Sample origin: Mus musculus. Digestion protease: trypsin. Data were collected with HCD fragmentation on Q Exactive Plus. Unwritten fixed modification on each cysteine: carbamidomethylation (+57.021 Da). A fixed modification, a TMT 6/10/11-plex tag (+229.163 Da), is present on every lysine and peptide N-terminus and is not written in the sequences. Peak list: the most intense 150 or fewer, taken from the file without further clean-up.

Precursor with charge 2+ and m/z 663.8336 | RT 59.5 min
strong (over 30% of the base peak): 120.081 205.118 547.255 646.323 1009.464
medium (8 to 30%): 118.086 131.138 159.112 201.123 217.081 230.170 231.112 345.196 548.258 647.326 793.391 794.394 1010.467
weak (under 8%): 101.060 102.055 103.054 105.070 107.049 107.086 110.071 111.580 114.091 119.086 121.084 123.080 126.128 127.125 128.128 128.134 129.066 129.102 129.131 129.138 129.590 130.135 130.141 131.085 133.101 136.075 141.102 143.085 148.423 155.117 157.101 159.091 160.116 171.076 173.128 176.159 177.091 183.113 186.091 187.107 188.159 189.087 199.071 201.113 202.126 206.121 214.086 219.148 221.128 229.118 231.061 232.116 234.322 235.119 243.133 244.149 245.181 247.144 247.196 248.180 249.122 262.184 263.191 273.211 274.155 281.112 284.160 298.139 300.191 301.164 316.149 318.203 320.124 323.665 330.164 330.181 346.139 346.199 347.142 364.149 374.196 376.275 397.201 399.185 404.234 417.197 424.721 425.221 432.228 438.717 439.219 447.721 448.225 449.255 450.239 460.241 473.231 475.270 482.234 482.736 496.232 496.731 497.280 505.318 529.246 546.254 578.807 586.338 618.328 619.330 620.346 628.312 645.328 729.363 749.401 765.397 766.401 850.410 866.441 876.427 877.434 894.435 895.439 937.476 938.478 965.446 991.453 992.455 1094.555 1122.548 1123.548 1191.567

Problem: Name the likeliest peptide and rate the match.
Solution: DSDVFTDLSV
Estimated confidence: 0.99
Alternatives: nothing close

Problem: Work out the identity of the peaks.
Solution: 118.086: y1, 120.081: immonium F, 121.084: immonium F isotope, 126.128: reporter ion, 127.125: reporter ion, 128.128: reporter ion, 128.134: reporter ion, 129.131: reporter ion, 129.138: reporter ion, 130.135: reporter ion, 130.141: reporter ion, 131.138: reporter ion, 173.128: int LS-CO, 183.113: int LS-H2O, 187.107: y2-H2O, 189.087: int TD-CO, 199.071: int TD-H2O, 201.123: int LS, 202.126: int LS isotope, 205.118: y2, 206.121: y2 isotope, 217.081: int TD, 219.148: int VF-CO, 221.128: int FT-CO, 229.118: int DL, 230.170: cleaved tag, 231.112: int FT-H2O, 232.116: int FT-H2O isotope, 247.144: int VF, 249.122: int FT, 298.139: int DLS-H2O, 300.191: y3-H2O, 316.149: int DLS, 318.203: y3, 330.164: int TDL, 345.196: b1, 346.139: int FTD-H2O, 346.199: b1 isotope, 347.142: int FTD-H2O isotope, 364.149: int FTD, 404.234: a2, 417.197: int TDLS, 432.228: b2, 529.246: b3-H2O, 547.255: b3, 548.258: b3 isotope, 618.328: a4, 619.330: a4 isotope, 628.312: b4-H2O, 646.323: b4, 647.326: b4 isotope, 765.397: a5, 766.401: a5 isotope, 793.391: b5, 794.394: b5 isotope, 866.441: a6, 876.427: b6-H2O, 877.434: b6-H2O isotope, 894.435: b6, 895.439: b6 isotope, 991.453: b7-H2O, 992.455: b7-H2O isotope, 1009.464: b7, 1010.467: b7 isotope, 1094.555: a8, 1122.548: b8, 1123.548: b8 isotope, 1191.567: b9-H2O

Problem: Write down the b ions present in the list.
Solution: b1, b2, b3, b4, b5, b6, b7 and b8.

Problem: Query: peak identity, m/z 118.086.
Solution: The peak at m/z 118.086 belongs to y1, i.e. the last residue (V), charge 1+.